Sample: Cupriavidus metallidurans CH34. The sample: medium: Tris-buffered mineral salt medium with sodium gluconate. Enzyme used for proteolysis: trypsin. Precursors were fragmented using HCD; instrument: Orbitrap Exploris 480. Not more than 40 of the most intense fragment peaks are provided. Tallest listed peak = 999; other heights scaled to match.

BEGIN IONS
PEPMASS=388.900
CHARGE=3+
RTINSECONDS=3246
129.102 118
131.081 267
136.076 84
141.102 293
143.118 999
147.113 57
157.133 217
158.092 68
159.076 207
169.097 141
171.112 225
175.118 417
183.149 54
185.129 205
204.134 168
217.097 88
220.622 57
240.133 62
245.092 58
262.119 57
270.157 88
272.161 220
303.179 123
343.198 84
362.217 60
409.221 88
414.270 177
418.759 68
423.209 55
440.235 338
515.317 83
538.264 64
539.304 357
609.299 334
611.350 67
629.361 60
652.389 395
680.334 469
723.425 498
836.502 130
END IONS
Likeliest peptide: AVSALALVHQR (high)
Modified residues: none | Formula: C51H89N17O14 | Theoretical neutral mass: 1163.6775 Da | Matched intensity: 68% | Bonds covered: 8 of 10 | Protein match: Glutamate synthase [NADPH] large chain (gltB, Q1LI91) | Position in protein: 277-287 | Order not shown by the fragments: A1-V2, S3-A4
Annotated peaks: 175.118 -> y1, 303.179 -> y2, 440.235 -> y3, 220.622 -> y3²⁺, 539.304 -> y4, 270.157 -> y4²⁺, 652.389 -> y5, 723.425 -> y6, 362.217 -> y6²⁺, 836.502 -> y7, 418.759 -> y7²⁺, 171.112 -> b2, 158.092 -> y1-NH3, 423.209 -> y3-NH3, 240.133 -> b3-H2O, 143.118 -> a2, 131.081 -> internal-SA-CO, 157.133 -> internal-AL-CO, 159.076 -> internal-SA, 185.129 -> internal-AL, 272.161 -> internal-SAL, 343.198 -> internal-SALA